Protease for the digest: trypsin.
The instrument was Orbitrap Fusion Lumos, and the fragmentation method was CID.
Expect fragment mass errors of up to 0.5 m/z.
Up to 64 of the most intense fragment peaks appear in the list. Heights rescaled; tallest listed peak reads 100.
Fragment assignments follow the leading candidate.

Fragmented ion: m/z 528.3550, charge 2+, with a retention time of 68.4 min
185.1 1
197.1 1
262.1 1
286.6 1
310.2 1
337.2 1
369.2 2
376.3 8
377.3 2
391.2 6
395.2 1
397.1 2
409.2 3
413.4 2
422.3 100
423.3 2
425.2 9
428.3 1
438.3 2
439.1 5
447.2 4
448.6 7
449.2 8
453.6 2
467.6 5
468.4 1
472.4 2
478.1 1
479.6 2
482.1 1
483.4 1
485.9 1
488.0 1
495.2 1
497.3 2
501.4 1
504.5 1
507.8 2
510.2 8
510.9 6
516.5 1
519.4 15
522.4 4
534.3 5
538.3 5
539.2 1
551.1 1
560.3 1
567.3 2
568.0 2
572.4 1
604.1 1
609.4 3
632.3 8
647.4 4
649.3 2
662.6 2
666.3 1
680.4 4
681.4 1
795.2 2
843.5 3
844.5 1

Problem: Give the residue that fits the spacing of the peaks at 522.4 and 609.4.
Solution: The gap amounts to 87.0; the matching residue is serine (S) at residue mass 87.0.

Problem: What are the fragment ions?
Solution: 376.3: y1; 447.2: y2; 534.3: y3; 647.4: y4; 843.5: y6; 422.3: y6++; 409.2: b4; 522.4: b5; 609.4: b6; 680.4: b7; 391.2: b4-H2O; 519.4: prec-H2O++; 377.3: y1 13C; 681.4: b7 13C; 844.5: y6 13C

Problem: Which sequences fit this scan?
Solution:
- LVPVLSAK[TMT6plex]	confident, 99%

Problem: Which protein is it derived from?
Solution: Transaldolase (TALDO1, P37837), residues 270 to 277.

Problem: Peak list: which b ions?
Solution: b4, b5, b6 and b7.